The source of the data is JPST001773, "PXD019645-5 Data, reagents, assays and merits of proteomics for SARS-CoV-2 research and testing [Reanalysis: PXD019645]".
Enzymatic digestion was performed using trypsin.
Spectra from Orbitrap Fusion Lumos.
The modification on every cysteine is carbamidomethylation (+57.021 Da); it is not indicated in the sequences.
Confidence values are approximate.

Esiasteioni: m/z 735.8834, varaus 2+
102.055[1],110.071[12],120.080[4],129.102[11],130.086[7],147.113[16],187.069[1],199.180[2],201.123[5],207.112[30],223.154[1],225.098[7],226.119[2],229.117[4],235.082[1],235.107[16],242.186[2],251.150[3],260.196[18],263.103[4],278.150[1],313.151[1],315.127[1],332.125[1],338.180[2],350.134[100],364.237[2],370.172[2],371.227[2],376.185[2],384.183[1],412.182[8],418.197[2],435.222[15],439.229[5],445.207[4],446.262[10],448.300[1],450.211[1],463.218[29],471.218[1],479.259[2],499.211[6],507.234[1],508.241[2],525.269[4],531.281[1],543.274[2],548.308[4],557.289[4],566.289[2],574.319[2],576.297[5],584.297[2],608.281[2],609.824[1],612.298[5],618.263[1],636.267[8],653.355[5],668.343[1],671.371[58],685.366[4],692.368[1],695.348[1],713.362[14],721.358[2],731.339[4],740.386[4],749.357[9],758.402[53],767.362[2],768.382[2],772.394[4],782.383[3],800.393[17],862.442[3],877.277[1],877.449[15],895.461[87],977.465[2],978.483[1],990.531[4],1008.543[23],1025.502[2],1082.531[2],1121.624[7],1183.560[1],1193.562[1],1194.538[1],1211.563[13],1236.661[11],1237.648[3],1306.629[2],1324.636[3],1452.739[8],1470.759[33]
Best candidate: SFDLIHSPQGELK (confidence 0.99)
PTMs: none; Theoretical neutral mass: 1469.7514 Da; Residues the ladder does not order: none
Fragment ions: 102.055 -> imm E; 110.071 -> imm H; 120.080 -> imm F; 129.102 -> y1-H2O; 130.086 -> y1-NH3; 147.113 -> y1; 187.069 -> internal-GE; 201.123 -> internal-DL-CO; 207.112 -> a2; 223.154 -> internal-IH-CO; 225.098 -> internal-HS; 226.119 -> internal-PQ; 229.117 -> internal-DL; 235.107 -> b2; 242.186 -> y2-H2O; 251.150 -> internal-IH; 260.196 -> y2; 263.103 -> internal-FD; 313.151 -> internal-SPQ; 315.127 -> internal-QGE; 332.125 -> b3-H2O; 338.180 -> internal-IHS; 350.134 -> b3; 370.172 -> internal-SPQG; 371.227 -> y3-H2O; 376.185 -> internal-FDL; 412.182 -> internal-PQGE; 435.222 -> a4; 439.229 -> y8-H2O++; 445.207 -> b4-H2O; 446.262 -> y4; 450.211 -> internal-HSPQ; 463.218 -> b4; 479.259 -> internal-DLIH; 525.269 -> internal-PQGEL; 548.308 -> a5; 557.289 -> y5-NH3; 574.319 -> y5; 576.297 -> b5; 609.824 -> y11-H2O++; 653.355 -> y6-H2O; 671.371 -> y6; 685.366 -> a6; 692.368 -> y12++; 695.348 -> b6-H2O; 713.362 -> b6; 740.386 -> y7-H2O; 758.402 -> y7; 772.394 -> a7; 782.383 -> b7-H2O; 800.393 -> b7; 877.449 -> y8-H2O; 895.461 -> y8; 990.531 -> y9-H2O; 1008.543 -> y9; 1025.502 -> b9; 1082.531 -> b10; 1121.624 -> y10; 1193.562 -> b11-H2O; 1194.538 -> b11-NH3; 1211.563 -> b11; 1236.661 -> y11; 1306.629 -> b12-H2O; 1324.636 -> b12; 1470.759 -> parent